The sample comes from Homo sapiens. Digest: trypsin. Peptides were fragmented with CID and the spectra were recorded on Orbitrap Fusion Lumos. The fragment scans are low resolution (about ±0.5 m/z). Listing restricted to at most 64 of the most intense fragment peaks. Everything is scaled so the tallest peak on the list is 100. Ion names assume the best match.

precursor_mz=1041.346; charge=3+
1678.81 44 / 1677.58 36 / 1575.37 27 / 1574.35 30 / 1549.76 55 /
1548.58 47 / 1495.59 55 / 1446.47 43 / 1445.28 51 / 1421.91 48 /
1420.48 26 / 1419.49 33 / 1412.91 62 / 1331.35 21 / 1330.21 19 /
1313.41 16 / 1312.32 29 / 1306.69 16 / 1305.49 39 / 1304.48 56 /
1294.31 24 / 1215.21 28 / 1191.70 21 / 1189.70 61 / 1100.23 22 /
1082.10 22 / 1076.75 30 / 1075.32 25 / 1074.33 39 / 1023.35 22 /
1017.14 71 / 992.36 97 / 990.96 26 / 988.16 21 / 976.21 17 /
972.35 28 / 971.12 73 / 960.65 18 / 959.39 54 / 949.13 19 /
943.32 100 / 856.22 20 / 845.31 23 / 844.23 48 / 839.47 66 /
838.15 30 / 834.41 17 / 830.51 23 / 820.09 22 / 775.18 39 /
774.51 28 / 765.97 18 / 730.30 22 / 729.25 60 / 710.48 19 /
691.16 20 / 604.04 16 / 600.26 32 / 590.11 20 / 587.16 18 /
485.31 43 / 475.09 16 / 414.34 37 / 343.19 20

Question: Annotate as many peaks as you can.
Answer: 343.19: b1, 414.34: b2, 485.31: b3, 600.26: b4, 710.48: b11++, 729.25: b5, 730.30: b5 isotope, 765.97: b12-H2O++, 775.18: b12++, 830.51: b13-H2O++, 839.47: b13++, 844.23: b6, 845.31: b6 isotope, 856.22: y7, 959.39: b7, 971.12: y8, 1074.33: b8, 1075.32: b8 isotope, 1076.75: b17++, 1100.23: y9, 1191.70: b19++, 1215.21: y10, 1304.48: b10, 1305.49: b10 isotope, 1312.32: y11-H2O, 1313.41: y11-H2O isotope, 1330.21: y11, 1419.49: b11, 1420.48: b11 isotope, 1421.91: b23++, 1445.28: y12, 1446.47: y12 isotope, 1548.58: b12, 1549.76: b12 isotope, 1574.35: y13, 1575.37: y13 isotope, 1677.58: b13

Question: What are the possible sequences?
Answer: [+229.1629]-LAADEDDDDDDEEDDDEDDDDDDFD [0.99]

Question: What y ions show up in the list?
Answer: y7, y8, y9, y10, y11, y12 and y13.

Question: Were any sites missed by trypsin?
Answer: No site was missed.

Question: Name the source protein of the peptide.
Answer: Nucleophosmin (NPM1, P06748), residues 158 to 182.

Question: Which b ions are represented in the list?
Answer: b1, b2, b3, b4, b5, b6, b7, b8, b10, b11, b12, b13, b17, b19 and b23.